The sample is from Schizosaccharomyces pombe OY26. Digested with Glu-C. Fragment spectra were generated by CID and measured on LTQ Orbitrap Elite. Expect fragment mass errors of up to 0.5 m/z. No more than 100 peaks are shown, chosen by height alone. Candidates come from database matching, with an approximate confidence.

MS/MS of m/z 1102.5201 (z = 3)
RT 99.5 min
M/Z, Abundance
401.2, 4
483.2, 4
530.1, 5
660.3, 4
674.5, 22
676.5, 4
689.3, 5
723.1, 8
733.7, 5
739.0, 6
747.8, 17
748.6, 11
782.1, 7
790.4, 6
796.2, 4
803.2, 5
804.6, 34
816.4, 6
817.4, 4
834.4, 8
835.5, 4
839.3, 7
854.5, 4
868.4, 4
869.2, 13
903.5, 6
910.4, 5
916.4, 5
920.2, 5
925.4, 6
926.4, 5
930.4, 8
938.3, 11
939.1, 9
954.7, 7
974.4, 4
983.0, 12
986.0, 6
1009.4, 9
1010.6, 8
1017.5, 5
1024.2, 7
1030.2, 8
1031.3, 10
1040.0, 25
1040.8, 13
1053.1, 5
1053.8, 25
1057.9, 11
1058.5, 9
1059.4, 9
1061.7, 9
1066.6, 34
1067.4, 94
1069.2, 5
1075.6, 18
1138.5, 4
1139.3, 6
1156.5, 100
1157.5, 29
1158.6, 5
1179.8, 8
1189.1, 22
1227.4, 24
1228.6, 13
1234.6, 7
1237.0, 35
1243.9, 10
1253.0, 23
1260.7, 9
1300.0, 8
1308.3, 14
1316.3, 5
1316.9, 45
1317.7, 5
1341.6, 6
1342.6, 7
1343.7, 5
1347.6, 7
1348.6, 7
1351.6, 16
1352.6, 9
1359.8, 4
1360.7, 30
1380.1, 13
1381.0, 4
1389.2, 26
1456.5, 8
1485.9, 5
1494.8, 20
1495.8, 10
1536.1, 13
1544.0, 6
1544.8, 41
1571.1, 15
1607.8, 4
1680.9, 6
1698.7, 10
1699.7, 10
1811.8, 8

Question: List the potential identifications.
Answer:
1. YAGAQQSQPFRIFIQNDNAPEQQSGPDVAE, high

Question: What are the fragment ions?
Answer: 674.5 (y7 or b12++) | 689.3 (b7-NH3) | 804.6 (b14++) | 816.4 (b8-H2O) | 834.4 (b8) | 835.5 (b8 13C) | 930.4 (y9) | 983.0 (b17++) | 1031.3 (b18-H2O++) | 1040.0 (b18++) | 1059.4 (y10) | 1061.7 (b10-NH3) | 1066.6 (b19-H2O++) | 1075.6 (b19++) | 1138.5 (y11-H2O) | 1156.5 (y11) | 1157.5 (y11 13C) | 1189.1 (b21++) | 1227.4 (y12) | 1228.6 (y12 13C) | 1234.6 (b11) | 1237.0 (y22++) | 1243.9 (b22-H2O++) | 1253.0 (b22++) | 1316.9 (b23++) | 1341.6 (y13) | 1347.6 (b12) | 1348.6 (b12 13C) | 1456.5 (y14) | 1494.8 (b13 or b27++) | 1607.8 (b14) | 1698.7 (y16) | 1699.7 (y16 13C) | 1811.8 (y17)

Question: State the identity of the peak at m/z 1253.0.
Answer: m/z 1253.0 corresponds to b22++, i.e. the first 22 residues (YAGAQQSQPFRIFIQNDNAPEQ), charge 2+.

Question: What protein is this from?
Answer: Protein slt1 (slt1, O13791), residues 183 to 212.